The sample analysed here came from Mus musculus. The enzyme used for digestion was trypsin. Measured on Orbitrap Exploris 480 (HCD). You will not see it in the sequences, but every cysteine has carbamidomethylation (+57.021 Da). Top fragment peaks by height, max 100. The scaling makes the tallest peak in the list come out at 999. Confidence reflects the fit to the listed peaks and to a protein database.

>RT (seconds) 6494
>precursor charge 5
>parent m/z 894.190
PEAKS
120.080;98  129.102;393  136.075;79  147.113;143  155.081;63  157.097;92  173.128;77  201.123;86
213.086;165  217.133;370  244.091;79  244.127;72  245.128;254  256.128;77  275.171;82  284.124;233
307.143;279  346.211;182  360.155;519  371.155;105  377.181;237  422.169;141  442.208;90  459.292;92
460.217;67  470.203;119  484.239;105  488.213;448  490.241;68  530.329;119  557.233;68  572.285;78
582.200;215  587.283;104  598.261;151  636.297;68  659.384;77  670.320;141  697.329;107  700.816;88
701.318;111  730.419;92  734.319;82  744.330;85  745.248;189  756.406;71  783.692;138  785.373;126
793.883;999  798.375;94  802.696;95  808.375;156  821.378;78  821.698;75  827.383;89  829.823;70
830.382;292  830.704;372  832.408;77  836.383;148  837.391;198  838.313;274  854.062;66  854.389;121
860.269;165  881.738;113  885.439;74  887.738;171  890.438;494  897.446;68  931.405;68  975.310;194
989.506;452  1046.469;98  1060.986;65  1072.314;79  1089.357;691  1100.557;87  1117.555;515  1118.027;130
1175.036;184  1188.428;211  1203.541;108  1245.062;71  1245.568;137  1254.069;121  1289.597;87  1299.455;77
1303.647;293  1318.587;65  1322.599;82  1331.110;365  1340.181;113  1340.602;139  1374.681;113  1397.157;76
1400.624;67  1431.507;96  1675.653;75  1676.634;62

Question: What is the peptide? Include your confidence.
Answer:
1) GVSLSNHHFYEESKPFTCLDGTATIPFDQVNDDYCDCK (high, 99%)

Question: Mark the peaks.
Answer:
- y8, 1089.357
- int. PFD, 360.155
- int. PFDQ, 488.213
- a2, 129.102
- b24-H2O++, 1331.110
- y2, 307.143
- y13++, 838.313
- y4, 582.200
- y9, 1188.428
- y7, 975.310
- b20++, 1175.036
- b14++, 808.375
- b22+++, 836.383
- y1, 147.113
- y3, 422.169
- b20+++, 783.692
- b22-NH3++, 1245.568
- b22++, 1254.069
- b12++ isotope, 701.318
- b21++, 1203.541
- int. PFDQV, 587.283
- imm(F), 120.080
- y11, 1431.507
- b21+++, 802.696
- b2, 157.097
- b12++, 700.816
- b23++, 1289.597
- b13++, 744.330
- int. PFTCLD, 734.319
- imm(Y), 136.075
- b8, 832.408
- y10-NH3, 1299.455
- y13, 1675.653
- b3, 244.127
- b22-H2O++, 1245.062
- b9++, 490.241
- b11++, 636.297
- b12, 1400.624
- b18++, 1060.986
Likely interfering peptide: ISPDAWQVCAEALAQK [z=2] - b2 201.123, y2 275.171, y4 459.292, b5 484.239, y5 530.329, b6 670.320, b7 798.375, y8 890.438, b8 897.446, y9 989.506, y11 1303.647, y12 1374.681